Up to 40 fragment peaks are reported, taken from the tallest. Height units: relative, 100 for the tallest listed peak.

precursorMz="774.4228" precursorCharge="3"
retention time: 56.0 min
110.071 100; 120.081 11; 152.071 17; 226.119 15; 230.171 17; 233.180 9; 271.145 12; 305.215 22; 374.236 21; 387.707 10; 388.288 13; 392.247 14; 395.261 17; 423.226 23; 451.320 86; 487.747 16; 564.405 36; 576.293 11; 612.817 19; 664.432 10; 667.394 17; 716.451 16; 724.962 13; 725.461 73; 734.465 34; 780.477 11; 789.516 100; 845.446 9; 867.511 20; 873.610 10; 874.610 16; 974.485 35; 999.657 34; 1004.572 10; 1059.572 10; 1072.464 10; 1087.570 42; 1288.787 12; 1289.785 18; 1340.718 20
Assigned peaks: y1 +K(+304.21) (451.320), y2 +L (564.405), y4 +PQ (789.516), y4 2+ (395.261), y6 +PL (999.657), b1 +(+304.21)-S (392.247), b7 (1072.464), b6-H3PO4 (845.446), b7-H3PO4 (974.485), b8-H3PO4 (1087.570), b9-H3PO4 2+ (612.817), int(PQ) (226.119), imm. H (110.071), whole tag (305.215)
First choice: (+304.21)-SQGS(+79.97)QAELHPLPQLK(+304.21) 50%; or (+304.21)-S(+79.97)QGSQAELHPLPQLK(+304.21) 50%
From protein: Serine/threonine-protein phosphatase 2A 56 kDa regulatory subunit alpha isoform (PPP2R5A, Q15172)
Position in protein: 46-60
Organism: Homo sapiens

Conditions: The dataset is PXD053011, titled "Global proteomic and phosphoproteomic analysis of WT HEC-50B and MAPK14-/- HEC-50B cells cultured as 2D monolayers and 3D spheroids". Organism(s): Homo sapiens. Recorded for this sample: strain: HEC-50B; material: cells; time: 12 days culture; extract: phosphopeptides (Fe-NTA enrichment); mixed conditions: wild type and MAPK14 knockout, 2D monolayer and 3D spheroid; fraction: 3. Proteolytic enzyme: trypsin. Spectra were acquired by HCD fragmentation; the instrument was Orbitrap Exploris 480.